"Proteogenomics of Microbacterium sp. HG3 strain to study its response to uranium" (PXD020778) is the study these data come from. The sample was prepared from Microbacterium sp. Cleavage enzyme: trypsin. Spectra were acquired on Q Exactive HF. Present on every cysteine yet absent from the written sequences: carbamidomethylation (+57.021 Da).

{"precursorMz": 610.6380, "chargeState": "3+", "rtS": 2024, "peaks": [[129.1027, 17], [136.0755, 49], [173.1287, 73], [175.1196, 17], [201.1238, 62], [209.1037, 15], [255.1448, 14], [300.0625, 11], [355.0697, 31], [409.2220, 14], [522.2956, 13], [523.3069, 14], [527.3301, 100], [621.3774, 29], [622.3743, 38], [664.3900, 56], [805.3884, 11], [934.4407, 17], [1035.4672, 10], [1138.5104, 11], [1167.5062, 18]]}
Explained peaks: 175.1196: y1 +R, 527.3301: y5, 664.3900: y6 +H, 805.3884: b7, 934.4407: b8 +E, 1035.4672: b9 +T, 255.1448: y2-NH3, 136.0755: Imm-Y
Peptide call: ERLDAGYETMHGVVPR
P(correct): 90%
Also possible: none found
Modified residues: none | Formula: C78H124N24O25S | Theoretical neutral mass: 1828.8890 Da | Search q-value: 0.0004 | Order not shown by the fragments: E1-Y7, G12-P15